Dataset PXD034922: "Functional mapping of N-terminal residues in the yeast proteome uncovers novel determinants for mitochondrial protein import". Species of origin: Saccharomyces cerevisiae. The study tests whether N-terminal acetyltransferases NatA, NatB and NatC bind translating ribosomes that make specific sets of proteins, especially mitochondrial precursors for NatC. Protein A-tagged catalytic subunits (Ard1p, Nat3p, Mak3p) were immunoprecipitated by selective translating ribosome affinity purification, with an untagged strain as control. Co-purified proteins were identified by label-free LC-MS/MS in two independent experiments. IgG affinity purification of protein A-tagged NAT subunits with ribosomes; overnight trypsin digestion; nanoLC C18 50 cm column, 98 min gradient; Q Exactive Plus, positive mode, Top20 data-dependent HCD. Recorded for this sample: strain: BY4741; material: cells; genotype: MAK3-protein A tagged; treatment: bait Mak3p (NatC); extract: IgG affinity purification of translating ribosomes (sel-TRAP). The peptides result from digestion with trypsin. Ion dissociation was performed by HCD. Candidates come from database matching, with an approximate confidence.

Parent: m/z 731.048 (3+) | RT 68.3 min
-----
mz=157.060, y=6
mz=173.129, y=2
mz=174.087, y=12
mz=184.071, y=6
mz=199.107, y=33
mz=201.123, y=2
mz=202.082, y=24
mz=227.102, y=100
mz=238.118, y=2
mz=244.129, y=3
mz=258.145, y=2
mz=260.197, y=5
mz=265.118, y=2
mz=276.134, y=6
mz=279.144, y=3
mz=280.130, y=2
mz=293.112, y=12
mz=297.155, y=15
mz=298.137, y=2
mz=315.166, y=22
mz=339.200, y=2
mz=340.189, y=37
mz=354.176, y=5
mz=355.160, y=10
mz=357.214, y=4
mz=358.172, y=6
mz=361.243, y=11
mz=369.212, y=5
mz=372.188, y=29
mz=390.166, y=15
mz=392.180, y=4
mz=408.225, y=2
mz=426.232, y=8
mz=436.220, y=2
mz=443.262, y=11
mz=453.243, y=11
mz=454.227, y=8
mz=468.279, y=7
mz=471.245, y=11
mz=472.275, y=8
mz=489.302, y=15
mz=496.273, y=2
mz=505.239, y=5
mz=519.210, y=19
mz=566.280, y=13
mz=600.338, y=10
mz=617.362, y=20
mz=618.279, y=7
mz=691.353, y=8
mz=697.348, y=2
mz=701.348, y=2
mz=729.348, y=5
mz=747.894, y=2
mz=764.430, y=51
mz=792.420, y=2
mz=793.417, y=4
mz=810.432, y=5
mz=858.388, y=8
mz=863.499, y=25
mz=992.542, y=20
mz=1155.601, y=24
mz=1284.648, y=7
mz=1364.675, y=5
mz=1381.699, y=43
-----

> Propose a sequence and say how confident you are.
- NSIGVPELPEYEVFQQTLK (high)

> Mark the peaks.
  227.10 internal-PE
  764.43 y6
  1381.70 y11
  340.19 internal-PEL
  199.11 internal-PE-CO
  372.19 b4
  863.50 y7
  1155.60 y9
  202.08 b2
  315.17 b3
  617.36 y5
  992.54 y8
  519.21 internal-PEYE
  390.17 internal-PEY
  297.16 b3-H2O
  489.30 y4
  566.28 internal-PELPE
  293.11 internal-EY
  174.09 a2
  361.24 y3
  453.24 b5-H2O
  355.16 b4-NH3
  600.34 y5-NH3
  454.23 b5-NH3
  691.35 y11++
  472.28 y4-NH3
  618.28 internal-PEYEV
  1284.65 y10
  276.13 internal-FQ
  184.07 b2-H2O
  358.17 internal-QQT
  505.24 internal-FQQT
  810.43 b8
  729.35 internal-PELPEY
  354.18 b4-H2O
  260.20 y2
  1364.68 y11-NH3
  392.18 internal-YEV
  357.21 internal-SIGV
  258.15 internal-SIG
  265.12 internal-EY-CO
  173.13 internal-SI-CO
  298.14 b3-NH3
  697.35 b7
  747.89 y12++
  792.42 b8-H2O
  201.12 internal-SI

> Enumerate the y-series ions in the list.
y2, y3, y4, y5, y6, y7, y8, y9, y10, y11 and y12.

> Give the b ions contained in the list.
b2, b3, b4, b7 and b8.